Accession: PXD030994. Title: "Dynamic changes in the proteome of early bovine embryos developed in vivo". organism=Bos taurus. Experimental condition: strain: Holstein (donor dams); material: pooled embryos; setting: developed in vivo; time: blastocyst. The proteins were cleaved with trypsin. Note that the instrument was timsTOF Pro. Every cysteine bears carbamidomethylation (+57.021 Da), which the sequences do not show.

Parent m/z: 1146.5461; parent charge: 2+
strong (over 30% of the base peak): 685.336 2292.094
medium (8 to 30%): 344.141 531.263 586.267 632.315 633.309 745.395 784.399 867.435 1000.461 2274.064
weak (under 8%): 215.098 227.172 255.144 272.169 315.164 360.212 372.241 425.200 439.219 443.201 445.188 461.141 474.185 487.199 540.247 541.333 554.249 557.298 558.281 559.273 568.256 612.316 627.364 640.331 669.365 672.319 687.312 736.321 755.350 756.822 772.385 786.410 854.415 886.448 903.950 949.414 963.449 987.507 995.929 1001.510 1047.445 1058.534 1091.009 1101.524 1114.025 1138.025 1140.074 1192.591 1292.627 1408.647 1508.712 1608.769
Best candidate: IEEDVVVTDTGM(+15.99)ELLTCVPR
Est. probability: 0.99
PTMs: oxidation on M12
Chemical formula: C96H162N24O36S2
Calculated mass: 2291.1025 Da
Precursor error: -10.8 ppm
Backbone bonds with an ion: 11 of 19
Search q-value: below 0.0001
From protein: Xaa-Pro dipeptidase (PEPD, A0AAA9U062)
Residues: 497-516
Protein's organism: Bos taurus
Stretches of unproven order: I1-D4, T8-D9, G11-M12, E13-L14, C17-V18, P19-R20
Labelled peaks: {"2292.094": "precursor+", "685.336": "b6+", "784.399": "b7+", "632.315": "y5+", "745.395": "y6+", "586.267": "b5+", "867.435": "b8-H2O+", "1000.461": "b9+", "344.141": "internal-EDV", "531.263": "y4+", "487.199": "b4+", "272.169": "y2+", "1138.025": "precursor-NH3++", "987.507": "y8+", "1101.524": "b10+", "1292.627": "y11+", "1508.712": "y13+", "255.144": "y2-NH3+", "568.256": "b5-H2O+"}